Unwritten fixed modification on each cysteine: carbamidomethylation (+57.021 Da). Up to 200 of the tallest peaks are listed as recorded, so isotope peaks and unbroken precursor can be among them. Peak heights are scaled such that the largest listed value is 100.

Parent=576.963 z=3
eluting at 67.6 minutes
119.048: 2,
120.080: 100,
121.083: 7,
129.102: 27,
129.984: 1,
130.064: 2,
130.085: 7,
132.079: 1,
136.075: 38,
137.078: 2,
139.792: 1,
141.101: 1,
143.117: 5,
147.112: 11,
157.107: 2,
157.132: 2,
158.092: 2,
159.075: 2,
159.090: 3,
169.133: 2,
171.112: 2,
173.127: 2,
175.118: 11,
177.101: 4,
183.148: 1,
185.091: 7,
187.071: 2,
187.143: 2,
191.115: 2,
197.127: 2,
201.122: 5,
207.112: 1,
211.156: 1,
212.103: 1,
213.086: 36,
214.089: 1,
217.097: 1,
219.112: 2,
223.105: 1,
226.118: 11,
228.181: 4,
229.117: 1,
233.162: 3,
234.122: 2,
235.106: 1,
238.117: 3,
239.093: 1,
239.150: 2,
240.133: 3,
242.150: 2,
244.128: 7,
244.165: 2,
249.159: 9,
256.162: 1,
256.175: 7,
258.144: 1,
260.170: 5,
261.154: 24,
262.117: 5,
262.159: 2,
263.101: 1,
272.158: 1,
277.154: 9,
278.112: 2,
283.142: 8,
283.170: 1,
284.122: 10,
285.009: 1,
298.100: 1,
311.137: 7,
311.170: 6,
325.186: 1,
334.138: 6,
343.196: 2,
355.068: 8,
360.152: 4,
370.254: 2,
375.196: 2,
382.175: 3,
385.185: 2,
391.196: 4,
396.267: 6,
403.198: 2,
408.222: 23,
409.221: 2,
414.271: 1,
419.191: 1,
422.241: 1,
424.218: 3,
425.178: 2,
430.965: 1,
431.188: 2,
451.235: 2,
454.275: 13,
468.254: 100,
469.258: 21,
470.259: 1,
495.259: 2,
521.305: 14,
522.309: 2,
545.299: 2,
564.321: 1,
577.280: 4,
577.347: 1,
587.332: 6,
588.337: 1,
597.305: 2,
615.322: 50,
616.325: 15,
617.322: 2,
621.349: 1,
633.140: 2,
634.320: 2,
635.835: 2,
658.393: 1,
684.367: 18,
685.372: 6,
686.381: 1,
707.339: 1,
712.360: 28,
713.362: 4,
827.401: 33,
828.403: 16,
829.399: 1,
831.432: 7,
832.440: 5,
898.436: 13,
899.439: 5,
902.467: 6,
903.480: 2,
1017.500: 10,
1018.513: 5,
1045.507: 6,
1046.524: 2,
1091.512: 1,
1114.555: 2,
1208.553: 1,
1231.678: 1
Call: RVPDFPDAFYLFNK (0.99)
PTMs: none | Theoretical neutral mass: 1727.8671 Da | Bonds covered: 11 of 13 | Precursor neutral mass: 1727.867 Da | Order not shown by the fragments: R1-V2, P3-D4
Explained peaks: 120.080 b2-NH3 2+ | 468.254 b4 | 615.322 b5 | 136.075 imm. Y | 213.086 int(PD) | 827.401 b7 | 129.102 y1-H2O | 261.154 y2 | 408.222 y3 | 469.258 b4 M+1 | 684.367 y5 | 828.403 b7 M+1 | 616.325 b5 M+1 | 521.305 y4 | 898.436 b8 | 147.112 y1 | 226.118 b4-NH3 2+ | 1017.500 y8 | 284.122 int(PDA) | 277.154 int(YL) | 249.159 int(YL-CO) | 283.142 int(FY-CO) | 831.432 y6 | 311.137 int(FY) | 256.175 b2 | 244.128 y2-NH3 | 185.091 int(PD-CO) | 130.085 y1-NH3 | 334.138 int(DAF) | 685.372 y5 M+1 | 1045.507 b9 | 902.467 y7 | 899.439 b8 M+1 | 262.117 int(FN) | 832.440 y6 M+1 | 228.181 a2 | 360.152 int(PDF) | 391.196 y3-NH3 | 424.218 int(FYL) | 382.175 int(AFY) | 219.112 int(AF) | 169.133 int(VP-CO) | 197.127 int(VP) | 191.115 int(AF-CO) | 137.078 imm. Y M+1 | 522.309 y4 M+1 | 431.188 int(FPDA) | 1114.555 y9 | 495.259 int(AFYL) | 409.221 y3 M+1 | 159.075 int(DA-CO) | 187.071 int(DA) | 262.159 y2 M+1 | 234.122 int(FN-CO) | 239.150 b2-NH3 | 686.381 y5 M+2 | 707.339 int(PDAFYL) | 470.259 b4 M+2 | 263.101 int(DF) | 214.089 int(PD) M+1 | 235.106 int(DF-CO)

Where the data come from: Sample from Phaeodactylum tricornutum. Sample details: material: cells. Digestion protease: trypsin. Instrument for these spectra: Q Exactive Plus.